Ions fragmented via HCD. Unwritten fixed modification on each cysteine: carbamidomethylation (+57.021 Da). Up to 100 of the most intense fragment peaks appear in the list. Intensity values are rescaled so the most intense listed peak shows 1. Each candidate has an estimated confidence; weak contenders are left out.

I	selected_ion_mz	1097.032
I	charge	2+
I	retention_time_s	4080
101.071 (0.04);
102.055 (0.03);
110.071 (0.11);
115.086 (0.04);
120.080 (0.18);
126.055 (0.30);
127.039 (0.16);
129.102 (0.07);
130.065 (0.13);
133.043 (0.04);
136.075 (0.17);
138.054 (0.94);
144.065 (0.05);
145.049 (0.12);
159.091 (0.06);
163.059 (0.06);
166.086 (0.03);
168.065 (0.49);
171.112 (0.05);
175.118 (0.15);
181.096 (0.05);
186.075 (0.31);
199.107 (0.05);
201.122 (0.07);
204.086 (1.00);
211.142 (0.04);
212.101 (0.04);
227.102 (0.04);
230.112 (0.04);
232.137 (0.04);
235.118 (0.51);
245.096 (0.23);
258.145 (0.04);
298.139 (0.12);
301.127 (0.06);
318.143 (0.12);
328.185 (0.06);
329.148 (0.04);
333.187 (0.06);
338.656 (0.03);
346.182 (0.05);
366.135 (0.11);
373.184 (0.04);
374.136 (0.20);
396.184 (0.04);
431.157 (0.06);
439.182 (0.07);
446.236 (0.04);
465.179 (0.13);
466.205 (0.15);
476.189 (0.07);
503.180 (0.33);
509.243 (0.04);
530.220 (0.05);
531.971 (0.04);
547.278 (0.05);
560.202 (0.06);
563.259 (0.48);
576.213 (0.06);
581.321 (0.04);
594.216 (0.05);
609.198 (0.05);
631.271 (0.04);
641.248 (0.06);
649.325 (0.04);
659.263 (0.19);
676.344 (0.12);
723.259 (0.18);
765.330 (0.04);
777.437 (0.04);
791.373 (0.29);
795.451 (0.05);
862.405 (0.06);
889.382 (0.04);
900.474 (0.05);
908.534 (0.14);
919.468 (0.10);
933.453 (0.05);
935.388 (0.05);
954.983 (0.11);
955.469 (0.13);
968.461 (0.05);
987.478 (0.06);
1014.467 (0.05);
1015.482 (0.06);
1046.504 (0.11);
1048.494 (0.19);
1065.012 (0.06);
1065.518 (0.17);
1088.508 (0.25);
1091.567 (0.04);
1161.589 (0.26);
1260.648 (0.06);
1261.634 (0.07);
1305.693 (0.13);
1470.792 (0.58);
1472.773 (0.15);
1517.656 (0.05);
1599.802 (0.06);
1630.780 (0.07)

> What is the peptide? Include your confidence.
YGPM(ox)EEPLVIEKDLPHYF, 99%

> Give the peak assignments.
E immonium 102.055
H immonium 110.071
F immonium 120.080
Y immonium 136.075
y1 166.086
b3 318.143
y2 329.148
internal PM(ox)E 374.136
internal GPM(ox)E 431.157
b4 465.179
y3 466.205
internal PM(ox)EE 503.180
b5-CH4SO 530.220
y4 563.259
b5-H2O 576.213
b5 594.216
b6-CH4SO 659.263
y5 676.344
b6 723.259
y6 791.373
y7 919.468
b9-CH4SO 968.461
b9-H2O 1014.467
y17++ 1015.482
y8 1048.494
precursor-NH3++ 1088.508
y9 1161.589
y10 1260.648
y12 1470.792
y13 1599.802
b14 1630.780

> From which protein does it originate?
Phospholipid hydroperoxide glutathione peroxidase GPX4 (GPX4, P36969), residues 180 to 197.

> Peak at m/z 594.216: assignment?
m/z 594.216 corresponds to b5, i.e. the first 5 residues (YGPME), charge 1+.

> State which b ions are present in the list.
b3, b4, b5, b6 and b14.

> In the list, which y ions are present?
y1, y2, y3, y4, y5, y6, y7, y8, y9, y10, y12, y13 and y17.